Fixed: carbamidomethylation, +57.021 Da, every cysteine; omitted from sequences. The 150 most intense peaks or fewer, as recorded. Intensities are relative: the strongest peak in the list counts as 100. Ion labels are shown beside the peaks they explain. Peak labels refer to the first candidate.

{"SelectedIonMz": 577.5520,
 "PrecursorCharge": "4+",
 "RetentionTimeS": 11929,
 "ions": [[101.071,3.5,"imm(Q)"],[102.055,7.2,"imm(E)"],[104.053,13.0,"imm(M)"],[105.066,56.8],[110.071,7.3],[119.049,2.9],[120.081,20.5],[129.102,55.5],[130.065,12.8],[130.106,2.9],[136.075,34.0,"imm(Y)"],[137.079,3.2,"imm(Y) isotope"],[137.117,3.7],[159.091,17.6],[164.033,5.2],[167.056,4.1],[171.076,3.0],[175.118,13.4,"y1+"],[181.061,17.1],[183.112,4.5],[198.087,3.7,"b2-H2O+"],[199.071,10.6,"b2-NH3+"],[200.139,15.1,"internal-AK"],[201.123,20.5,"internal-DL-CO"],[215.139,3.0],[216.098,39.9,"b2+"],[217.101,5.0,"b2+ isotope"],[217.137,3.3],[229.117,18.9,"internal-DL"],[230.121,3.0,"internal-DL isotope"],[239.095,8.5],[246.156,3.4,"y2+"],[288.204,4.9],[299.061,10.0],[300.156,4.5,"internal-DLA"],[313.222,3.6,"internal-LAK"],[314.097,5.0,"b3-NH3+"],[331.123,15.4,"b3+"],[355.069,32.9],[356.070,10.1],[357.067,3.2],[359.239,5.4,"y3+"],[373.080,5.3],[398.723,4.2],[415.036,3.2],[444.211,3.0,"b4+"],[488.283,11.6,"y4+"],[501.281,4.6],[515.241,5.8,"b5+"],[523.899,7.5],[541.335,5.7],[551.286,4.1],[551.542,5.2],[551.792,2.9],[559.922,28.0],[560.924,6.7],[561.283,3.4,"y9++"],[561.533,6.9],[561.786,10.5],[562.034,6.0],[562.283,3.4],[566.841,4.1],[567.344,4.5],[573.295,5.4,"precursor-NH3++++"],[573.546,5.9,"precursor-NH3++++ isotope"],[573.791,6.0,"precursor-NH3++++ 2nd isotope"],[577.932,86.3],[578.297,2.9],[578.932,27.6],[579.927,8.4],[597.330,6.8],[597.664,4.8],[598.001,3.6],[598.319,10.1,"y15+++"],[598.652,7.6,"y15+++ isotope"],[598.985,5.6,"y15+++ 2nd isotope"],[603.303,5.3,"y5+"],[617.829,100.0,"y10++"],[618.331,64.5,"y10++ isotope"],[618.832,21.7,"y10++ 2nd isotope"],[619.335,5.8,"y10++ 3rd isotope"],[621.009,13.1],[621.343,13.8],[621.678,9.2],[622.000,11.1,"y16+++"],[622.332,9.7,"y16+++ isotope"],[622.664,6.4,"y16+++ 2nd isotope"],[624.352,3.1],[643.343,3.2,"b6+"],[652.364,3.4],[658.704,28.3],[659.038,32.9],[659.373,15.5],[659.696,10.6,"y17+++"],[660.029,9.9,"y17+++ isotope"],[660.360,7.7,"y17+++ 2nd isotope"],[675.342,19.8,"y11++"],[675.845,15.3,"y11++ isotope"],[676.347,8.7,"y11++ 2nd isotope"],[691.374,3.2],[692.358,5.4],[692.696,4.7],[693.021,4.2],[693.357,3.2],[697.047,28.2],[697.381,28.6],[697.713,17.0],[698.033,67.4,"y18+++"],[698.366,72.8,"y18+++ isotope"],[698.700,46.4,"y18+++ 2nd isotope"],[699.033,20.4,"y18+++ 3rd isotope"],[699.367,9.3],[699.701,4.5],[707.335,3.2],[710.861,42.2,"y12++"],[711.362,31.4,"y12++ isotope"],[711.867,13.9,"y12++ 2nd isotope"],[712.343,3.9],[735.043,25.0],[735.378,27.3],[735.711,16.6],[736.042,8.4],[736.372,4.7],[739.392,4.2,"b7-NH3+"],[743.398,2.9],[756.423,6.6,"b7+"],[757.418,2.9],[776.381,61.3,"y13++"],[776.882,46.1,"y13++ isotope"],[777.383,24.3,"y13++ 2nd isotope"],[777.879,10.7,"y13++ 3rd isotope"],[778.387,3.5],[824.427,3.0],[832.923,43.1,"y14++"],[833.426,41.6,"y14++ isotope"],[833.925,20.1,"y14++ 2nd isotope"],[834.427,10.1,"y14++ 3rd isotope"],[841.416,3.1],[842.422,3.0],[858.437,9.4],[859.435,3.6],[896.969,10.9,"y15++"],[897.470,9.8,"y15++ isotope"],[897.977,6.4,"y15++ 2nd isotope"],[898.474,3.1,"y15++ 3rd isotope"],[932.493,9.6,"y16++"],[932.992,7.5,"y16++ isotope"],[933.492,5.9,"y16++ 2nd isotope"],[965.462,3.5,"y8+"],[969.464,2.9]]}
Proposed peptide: SQDLAKIMADIRAQYDELAR
Estimated confidence: 99%
Modified residues: none
Monoisotopic mass: 2306.1689 Da
Explained intensity: 58%
Bonds covered: 16 of 19
Species: Homo sapiens
Neutral mass: 2306.179 Da
Residues the ladder does not order: S1-Q2, A13-Y15

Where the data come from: The sample derives from Homo sapiens. Sample conditions: material: prostate tissue (FFPE radical prostatectomy); extract: whole cell protein extract, SAX fractionated; method: Super-SILAC spike-in reference, Q Exactive. Enzyme: trypsin. Fragmentation | HCD.